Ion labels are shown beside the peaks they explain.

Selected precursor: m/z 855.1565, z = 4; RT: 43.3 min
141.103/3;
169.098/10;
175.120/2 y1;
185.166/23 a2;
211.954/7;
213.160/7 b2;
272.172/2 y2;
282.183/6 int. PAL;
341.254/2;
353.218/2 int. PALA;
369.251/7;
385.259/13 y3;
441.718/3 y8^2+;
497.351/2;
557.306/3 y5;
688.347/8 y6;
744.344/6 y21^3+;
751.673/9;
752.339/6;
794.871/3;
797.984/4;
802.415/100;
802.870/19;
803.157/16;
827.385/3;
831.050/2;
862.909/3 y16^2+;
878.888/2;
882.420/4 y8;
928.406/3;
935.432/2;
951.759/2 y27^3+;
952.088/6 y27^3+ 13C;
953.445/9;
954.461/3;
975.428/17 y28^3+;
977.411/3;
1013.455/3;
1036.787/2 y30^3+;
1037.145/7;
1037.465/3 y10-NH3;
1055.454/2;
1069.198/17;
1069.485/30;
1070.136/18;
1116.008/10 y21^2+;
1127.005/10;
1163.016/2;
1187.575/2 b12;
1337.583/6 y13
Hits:
1. IVPALAAGGHYDPGNTHHHLGPEGDGHMGDLPR with a sodium ion in place of a proton (+21.982 Da) (unlocalised) (0.40)
Measured neutral mass: 3416.597 Da

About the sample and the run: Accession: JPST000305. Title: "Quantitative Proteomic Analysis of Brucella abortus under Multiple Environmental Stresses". The sample analysed here came from Brucella abortus. Sample conditions: strain: 104-M; material: cells. Protease used: trypsin. These spectra were measured on Q Exactive.